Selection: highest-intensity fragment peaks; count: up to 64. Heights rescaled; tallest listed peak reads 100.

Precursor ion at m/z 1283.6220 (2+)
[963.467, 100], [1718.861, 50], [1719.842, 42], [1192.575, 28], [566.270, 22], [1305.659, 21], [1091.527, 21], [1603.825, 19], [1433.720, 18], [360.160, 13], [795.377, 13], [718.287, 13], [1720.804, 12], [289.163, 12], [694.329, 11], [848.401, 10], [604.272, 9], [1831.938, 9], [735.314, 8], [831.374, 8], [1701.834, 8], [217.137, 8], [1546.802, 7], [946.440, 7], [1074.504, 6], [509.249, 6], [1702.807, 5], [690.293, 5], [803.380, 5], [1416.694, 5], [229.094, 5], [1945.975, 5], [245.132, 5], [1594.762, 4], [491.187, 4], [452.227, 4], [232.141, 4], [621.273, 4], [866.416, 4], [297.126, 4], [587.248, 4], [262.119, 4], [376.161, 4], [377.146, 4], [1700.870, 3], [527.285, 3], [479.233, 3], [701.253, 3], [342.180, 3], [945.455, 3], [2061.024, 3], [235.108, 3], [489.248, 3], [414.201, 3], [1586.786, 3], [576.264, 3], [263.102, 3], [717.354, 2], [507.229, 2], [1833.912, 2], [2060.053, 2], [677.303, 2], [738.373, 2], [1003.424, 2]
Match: MLDFNNIN(deam)GLQLTQPATQGGYGGR
Assignment confidence: 0.99
Molecular formula: C110H172N32O37S
Theoretical neutral mass: 2565.2282 Da
Error: +0.5 ppm
From protein: Small ribosomal subunit protein eS17 (RpS17, Q5UAM5)
Position in protein: 108-131
Organism: Bombyx mori
Precursor neutral mass: 2565.229 Da
Stretches of unproven order: M1-L2, G23-R24
Identified fragments: y2 at 232.141; y3 at 289.163; y4 at 452.227; y5 at 509.249; y6 at 566.270; y7 at 694.329; y8 at 795.377; y9 at 866.416; y10 at 963.467; y11 at 1091.527; y12 at 1192.575; y13 at 1305.659; y14 at 1433.720; y15 at 1546.802; y16 at 1603.825; y17 at 1718.861; y18 at 1831.938; y19 at 1945.975; b2 at 245.132; b3 at 360.160; b4 at 507.229; b5 at 621.273; b6 at 735.314; b7 at 848.401; y7-NH3 at 677.303; y10-H2O at 945.455; y10-NH3 at 946.440; y11-NH3 at 1074.504; y14-NH3 at 1416.694; y16-NH3 at 1586.786; y17-NH3 at 1701.834; b6-NH3 at 718.287; b7-NH3 at 831.374; b9-NH3 at 1003.424; a2 at 217.137; a4 at 479.233; internal NN at 229.094; internal DF-CO at 235.108; internal FN at 262.119; internal DF at 263.102; internal NNI at 342.180; internal FNN at 376.161; internal DFN at 377.146; internal N(deam)GLQ at 414.201; internal FNNI at 489.248; internal DFNN at 491.187

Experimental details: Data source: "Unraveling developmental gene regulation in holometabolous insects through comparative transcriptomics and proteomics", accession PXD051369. Sample organism: Bombyx mori. Sample conditions: material: whole animal; time: pupa, day 3 post-pupation; stage: pupa. The enzyme used for digestion was trypsin. Data were collected with HCD fragmentation on Orbitrap Exploris 480.